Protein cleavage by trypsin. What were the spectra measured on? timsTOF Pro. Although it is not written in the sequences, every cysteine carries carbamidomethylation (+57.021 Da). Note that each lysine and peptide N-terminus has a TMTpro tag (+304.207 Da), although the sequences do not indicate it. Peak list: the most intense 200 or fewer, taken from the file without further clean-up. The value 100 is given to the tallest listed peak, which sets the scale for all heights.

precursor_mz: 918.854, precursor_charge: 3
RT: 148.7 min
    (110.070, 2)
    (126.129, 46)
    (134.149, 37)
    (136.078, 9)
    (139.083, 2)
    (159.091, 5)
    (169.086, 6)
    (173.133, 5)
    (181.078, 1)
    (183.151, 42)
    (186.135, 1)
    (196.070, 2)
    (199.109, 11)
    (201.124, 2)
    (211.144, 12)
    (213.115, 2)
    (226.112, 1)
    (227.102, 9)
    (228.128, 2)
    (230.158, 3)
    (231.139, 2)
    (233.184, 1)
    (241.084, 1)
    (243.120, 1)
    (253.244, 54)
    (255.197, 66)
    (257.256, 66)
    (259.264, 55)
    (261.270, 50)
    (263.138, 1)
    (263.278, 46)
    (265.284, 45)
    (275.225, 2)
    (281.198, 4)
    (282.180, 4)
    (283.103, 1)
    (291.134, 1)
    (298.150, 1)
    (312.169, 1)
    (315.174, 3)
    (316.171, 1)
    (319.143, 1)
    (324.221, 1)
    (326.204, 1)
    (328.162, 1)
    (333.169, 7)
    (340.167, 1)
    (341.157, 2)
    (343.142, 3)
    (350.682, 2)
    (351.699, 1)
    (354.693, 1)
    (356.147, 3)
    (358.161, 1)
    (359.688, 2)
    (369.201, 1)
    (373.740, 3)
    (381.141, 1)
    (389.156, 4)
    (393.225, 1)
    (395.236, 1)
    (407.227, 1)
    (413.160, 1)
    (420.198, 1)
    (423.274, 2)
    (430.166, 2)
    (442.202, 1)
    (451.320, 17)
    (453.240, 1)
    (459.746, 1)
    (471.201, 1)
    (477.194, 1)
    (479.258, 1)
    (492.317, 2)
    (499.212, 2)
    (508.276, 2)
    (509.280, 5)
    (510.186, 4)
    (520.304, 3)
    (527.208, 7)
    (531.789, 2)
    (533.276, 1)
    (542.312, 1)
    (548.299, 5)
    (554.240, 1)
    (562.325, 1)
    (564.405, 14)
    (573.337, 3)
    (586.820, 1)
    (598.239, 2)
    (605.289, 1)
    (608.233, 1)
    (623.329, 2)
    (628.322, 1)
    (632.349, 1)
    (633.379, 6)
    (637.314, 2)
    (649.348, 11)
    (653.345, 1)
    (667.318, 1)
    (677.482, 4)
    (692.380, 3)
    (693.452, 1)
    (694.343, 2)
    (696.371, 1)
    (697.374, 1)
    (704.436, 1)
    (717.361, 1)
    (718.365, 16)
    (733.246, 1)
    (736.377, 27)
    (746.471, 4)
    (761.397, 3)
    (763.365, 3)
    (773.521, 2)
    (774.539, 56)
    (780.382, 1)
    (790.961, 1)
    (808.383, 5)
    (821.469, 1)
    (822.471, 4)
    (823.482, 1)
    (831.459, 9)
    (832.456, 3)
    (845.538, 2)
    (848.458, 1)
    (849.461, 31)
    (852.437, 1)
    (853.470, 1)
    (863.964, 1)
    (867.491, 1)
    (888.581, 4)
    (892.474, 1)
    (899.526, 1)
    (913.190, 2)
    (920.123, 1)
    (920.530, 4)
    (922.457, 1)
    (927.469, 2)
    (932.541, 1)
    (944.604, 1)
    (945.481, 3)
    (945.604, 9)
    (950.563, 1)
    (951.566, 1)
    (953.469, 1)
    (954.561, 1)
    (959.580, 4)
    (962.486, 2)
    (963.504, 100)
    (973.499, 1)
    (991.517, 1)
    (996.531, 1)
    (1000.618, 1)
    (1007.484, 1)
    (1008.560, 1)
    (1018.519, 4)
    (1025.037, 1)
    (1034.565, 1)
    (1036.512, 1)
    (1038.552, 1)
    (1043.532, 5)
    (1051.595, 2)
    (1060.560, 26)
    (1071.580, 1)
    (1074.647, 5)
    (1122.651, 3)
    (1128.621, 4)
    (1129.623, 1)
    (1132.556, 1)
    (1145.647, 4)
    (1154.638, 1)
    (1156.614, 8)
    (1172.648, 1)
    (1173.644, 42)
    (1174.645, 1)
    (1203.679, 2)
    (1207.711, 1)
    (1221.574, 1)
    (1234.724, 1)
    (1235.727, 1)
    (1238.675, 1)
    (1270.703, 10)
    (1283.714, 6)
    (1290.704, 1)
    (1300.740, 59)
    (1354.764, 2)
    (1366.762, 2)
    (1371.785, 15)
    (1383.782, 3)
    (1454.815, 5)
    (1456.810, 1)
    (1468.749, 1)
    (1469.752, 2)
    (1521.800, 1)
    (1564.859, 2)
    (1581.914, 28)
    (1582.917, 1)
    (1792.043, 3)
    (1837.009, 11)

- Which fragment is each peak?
  451.320	y1
564.405	y2
677.482	y3
774.539	y4
888.581	y5
945.604	y6
1074.647	y7
1203.679	y8
1300.740	y9
1371.785	y10
1581.914	y12
1792.043	y14
548.299	b2
649.348	b3
736.377	b4
849.461	b5
963.504	b6
1060.560	b7
1173.644	b8
1270.703	b9
1383.782	b10
1454.815	b11
1283.714	y9-NH3
1354.764	y10-NH3
718.365	b4-H2O
831.459	b5-H2O
1043.532	b7-NH3
1156.614	b8-NH3
1366.762	b10-NH3
520.304	a2
821.469	a5
1145.647	a8
913.190	prec-NH3+++
199.109	internal PE-CO
201.124	internal SL
211.144	internal PL
227.102	internal PE
282.180	internal PLA
356.147	internal PEE
492.317	internal PLPLA
508.276	internal PLAPE
527.208	internal PEEGN
637.314	internal PLAPEE
126.129	tag reporter
134.149	tag reporter
832.456	b5-H2O iso1
1174.645	b8 iso1
1582.917	y12 iso1

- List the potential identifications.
  NETSLNPLPLAPEEGNPLLK
ID confidence: near certain, 99%
Alternatives: nothing close

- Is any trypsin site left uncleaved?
  Missed sites: 0.

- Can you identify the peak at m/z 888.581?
  What appears at m/z 888.581 is y5, namely the last 5 residues (NPLLK), charge 1+.